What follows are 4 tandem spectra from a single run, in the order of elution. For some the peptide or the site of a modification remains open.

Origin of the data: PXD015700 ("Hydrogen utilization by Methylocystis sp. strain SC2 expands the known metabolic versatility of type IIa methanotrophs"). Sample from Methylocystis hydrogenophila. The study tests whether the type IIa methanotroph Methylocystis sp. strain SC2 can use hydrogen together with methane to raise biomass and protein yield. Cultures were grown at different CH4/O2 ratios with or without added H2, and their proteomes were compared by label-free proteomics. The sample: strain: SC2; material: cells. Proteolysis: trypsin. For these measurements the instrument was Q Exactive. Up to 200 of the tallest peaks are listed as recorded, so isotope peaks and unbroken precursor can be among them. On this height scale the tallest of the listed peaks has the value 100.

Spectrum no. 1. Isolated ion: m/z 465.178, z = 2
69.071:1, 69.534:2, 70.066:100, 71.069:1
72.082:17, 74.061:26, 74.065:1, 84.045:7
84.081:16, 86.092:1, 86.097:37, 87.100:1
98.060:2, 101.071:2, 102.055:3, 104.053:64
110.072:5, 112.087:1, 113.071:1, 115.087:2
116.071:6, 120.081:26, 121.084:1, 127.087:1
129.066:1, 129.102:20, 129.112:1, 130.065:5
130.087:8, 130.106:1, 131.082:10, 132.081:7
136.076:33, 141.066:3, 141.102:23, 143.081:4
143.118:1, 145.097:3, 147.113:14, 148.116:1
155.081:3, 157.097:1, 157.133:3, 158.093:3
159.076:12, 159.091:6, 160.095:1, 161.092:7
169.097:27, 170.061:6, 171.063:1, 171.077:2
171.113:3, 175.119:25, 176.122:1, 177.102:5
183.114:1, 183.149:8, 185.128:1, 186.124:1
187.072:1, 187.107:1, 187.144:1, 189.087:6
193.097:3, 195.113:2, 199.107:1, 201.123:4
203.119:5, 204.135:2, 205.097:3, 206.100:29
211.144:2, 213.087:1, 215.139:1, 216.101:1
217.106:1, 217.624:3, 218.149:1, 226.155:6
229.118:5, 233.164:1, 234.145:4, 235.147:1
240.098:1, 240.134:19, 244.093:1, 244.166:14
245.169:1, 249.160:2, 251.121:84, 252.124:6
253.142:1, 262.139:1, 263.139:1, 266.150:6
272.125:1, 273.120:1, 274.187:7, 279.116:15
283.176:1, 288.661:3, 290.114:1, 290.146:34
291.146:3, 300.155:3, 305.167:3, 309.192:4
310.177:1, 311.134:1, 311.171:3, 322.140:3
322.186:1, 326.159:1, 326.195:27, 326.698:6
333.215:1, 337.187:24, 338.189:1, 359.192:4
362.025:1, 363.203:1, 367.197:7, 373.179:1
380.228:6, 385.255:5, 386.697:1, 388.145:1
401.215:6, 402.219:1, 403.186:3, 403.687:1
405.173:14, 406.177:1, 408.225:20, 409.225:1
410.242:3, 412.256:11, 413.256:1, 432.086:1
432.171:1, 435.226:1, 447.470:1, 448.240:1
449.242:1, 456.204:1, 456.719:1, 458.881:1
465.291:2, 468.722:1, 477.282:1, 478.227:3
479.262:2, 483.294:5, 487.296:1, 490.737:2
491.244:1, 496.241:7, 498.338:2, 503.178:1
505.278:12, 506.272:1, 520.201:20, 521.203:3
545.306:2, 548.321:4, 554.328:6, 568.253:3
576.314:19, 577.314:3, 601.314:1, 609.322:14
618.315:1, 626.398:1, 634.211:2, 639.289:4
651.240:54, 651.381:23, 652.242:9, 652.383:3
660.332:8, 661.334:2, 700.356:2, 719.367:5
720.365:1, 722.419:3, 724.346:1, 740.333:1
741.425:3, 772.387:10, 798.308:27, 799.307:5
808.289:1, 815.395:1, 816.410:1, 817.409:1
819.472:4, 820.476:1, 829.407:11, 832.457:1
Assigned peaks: nothing assigned
Top candidate: unknown
Neutral mass: 928.341 Da

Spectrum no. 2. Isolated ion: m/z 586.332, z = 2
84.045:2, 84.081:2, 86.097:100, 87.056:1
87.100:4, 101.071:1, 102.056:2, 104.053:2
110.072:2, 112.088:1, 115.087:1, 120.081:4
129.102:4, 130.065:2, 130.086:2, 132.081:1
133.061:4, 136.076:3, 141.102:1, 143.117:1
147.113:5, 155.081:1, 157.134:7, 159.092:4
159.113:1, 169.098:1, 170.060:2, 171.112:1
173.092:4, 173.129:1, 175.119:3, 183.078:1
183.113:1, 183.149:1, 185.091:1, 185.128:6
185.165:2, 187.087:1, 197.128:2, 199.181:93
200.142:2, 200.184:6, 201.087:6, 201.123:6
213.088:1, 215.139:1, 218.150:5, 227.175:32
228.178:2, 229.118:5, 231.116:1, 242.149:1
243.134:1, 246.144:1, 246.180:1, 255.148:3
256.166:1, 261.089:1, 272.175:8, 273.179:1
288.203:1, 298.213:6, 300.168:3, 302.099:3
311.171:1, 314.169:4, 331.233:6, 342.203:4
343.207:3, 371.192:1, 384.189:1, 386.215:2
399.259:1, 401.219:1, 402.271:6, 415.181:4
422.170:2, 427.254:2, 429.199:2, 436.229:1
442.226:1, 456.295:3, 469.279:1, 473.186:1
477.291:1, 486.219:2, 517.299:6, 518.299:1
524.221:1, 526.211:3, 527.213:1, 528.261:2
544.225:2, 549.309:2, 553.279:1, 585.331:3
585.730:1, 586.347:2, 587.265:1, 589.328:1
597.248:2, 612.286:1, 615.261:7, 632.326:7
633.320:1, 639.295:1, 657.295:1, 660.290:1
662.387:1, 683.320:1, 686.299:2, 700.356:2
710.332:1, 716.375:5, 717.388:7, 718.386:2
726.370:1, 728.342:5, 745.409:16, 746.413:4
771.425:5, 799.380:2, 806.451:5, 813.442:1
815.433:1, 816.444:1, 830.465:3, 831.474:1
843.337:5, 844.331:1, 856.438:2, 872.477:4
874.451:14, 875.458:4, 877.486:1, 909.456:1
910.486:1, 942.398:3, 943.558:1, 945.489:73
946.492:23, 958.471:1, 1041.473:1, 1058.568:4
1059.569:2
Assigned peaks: nothing assigned
Top candidate: no peptide assigned
Neutral mass: 1170.649 Da

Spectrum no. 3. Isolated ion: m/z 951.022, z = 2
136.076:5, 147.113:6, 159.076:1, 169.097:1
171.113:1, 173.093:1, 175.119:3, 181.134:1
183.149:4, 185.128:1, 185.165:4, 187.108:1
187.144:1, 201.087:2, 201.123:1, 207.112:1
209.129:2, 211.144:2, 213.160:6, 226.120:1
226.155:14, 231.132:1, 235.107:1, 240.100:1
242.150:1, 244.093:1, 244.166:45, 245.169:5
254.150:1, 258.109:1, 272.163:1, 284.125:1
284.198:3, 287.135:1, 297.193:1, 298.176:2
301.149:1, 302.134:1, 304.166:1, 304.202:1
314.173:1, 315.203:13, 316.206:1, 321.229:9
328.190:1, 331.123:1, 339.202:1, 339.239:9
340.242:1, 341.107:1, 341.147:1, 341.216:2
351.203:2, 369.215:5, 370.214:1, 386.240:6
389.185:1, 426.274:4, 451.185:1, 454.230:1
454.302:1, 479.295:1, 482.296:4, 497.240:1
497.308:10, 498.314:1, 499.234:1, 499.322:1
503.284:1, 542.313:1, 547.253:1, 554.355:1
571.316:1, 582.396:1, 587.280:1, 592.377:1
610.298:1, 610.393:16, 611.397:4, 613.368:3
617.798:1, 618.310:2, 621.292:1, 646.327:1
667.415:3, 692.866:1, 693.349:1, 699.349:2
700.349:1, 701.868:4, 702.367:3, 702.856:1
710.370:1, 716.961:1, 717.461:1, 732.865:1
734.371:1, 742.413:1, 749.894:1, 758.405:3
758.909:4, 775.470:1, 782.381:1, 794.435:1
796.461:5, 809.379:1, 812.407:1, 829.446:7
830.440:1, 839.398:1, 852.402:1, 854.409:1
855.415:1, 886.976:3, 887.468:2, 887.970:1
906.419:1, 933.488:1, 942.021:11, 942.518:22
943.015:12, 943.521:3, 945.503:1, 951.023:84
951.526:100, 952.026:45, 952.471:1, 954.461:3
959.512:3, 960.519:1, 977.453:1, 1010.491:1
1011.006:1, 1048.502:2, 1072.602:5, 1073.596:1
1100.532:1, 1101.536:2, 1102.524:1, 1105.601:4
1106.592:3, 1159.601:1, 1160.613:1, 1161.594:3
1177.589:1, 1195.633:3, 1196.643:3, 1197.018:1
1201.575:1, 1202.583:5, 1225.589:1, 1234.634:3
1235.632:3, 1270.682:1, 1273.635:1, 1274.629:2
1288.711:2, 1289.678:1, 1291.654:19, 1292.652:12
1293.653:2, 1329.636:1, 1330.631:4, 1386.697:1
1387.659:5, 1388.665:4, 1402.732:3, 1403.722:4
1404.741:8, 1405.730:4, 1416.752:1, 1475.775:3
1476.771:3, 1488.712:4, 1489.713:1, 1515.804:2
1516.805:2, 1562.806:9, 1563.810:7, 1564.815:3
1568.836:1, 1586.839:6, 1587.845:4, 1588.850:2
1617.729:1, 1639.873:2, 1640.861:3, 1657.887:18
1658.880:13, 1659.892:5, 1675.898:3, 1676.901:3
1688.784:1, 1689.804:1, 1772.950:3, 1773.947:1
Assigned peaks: nothing assigned
Top candidate: none found
Neutral mass: 1900.029 Da

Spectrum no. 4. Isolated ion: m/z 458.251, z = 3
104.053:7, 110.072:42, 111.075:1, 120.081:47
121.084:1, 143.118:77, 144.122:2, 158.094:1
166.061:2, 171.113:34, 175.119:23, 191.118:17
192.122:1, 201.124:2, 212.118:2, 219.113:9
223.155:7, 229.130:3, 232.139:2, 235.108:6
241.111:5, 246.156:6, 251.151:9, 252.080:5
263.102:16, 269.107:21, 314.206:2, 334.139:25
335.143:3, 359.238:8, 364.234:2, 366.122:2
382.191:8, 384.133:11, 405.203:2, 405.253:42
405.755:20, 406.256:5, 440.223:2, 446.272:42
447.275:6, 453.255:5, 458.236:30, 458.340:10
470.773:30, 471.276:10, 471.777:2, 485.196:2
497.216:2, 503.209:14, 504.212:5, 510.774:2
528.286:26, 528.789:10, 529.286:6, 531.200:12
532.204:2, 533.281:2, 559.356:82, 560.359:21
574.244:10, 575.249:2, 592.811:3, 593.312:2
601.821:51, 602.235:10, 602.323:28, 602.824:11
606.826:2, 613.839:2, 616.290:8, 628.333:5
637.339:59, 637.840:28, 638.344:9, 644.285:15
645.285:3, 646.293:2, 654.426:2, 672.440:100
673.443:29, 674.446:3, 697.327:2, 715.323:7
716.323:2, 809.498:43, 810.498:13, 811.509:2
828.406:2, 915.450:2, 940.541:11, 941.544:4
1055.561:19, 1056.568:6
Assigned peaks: nothing assigned
Top candidate: unidentified
Neutral mass: 1371.731 Da